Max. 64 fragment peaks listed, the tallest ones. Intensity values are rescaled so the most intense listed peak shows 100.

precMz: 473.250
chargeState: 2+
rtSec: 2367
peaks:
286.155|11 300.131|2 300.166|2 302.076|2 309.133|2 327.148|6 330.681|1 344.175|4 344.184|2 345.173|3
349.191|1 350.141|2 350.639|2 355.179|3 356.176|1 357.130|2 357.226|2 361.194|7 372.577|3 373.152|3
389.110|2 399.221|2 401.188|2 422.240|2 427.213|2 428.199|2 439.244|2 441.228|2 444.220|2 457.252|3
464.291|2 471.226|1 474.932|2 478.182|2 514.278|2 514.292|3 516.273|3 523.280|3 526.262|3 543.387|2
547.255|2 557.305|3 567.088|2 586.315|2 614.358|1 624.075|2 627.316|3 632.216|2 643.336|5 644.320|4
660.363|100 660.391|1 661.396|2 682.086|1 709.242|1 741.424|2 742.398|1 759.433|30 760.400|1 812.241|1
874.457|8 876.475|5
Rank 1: ADVWLWR
Est. probability: 95%
Alternative assignments: n/a
Mods: none
From protein: Heat shock protein 15 (CCNA_00693, A0A0H3C624)
Fragment assignments:
286.155 internal-VW
330.681 y4^2+
344.175 y2-NH3
361.194 y2
457.252 y3-NH3
643.336 y4-NH3
660.363 y4
742.398 y5-NH3
759.433 y5
874.457 y6

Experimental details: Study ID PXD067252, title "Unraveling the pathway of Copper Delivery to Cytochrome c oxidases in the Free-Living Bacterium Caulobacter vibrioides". Origin (species): Caulobacter vibrioides NA1000. Recorded for this sample: strain: NA1000; material: whole cells. The enzyme used for digestion was trypsin. What were the spectra measured on? timsTOF Pro.